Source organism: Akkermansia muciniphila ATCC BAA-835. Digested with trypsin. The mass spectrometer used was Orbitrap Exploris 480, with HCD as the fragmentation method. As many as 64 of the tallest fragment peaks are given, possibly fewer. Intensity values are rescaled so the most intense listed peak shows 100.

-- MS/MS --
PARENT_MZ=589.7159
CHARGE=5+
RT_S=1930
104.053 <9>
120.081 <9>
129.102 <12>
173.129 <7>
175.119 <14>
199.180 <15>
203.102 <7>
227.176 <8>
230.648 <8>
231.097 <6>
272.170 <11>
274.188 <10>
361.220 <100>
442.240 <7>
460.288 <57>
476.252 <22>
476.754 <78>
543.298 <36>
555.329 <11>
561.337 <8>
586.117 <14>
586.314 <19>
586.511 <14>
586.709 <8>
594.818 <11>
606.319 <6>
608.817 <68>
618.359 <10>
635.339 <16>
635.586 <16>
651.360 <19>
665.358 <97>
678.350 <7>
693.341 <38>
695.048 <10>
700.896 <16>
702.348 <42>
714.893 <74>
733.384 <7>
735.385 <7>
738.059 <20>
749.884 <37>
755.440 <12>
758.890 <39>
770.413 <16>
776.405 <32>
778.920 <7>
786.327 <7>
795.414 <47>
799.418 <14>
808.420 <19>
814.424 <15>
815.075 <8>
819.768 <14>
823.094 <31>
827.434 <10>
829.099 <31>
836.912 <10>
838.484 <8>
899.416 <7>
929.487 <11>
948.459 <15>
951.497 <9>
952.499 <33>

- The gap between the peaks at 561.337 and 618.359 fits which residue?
  Measured gap 57.022 versus residue mass 57.021: a match to glycine (G).

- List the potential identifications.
  NARLDRVPYMLVLGQREAEDGTVSVR, probability 0.99

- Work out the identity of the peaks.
  M immonium at 104.053, y1+ at 175.119, y4++ at 230.648, y2+ at 274.188, y3+ at 361.220, y4+ at 460.288, b9++ at 543.298, y5+ at 561.337, parent-H2O^5 at 586.117, parent-NH3^5 at 586.314, parent-NH3^5 isotope at 586.511, parent-NH3^5 2nd isotope at 586.709, b10++ at 608.817, y6+ at 618.359, b11++ at 665.358, y13-H2O++ at 693.341, b18+++ at 695.048, y13++ at 702.348, b12++ at 714.893, y7+ at 733.384, b19+++ at 738.059, y14-H2O++ at 749.884, y14++ at 758.890, b20+++ at 776.405, b21+++ at 795.414, y15-H2O++ at 799.418, y15++ at 808.420, b22+++ at 829.099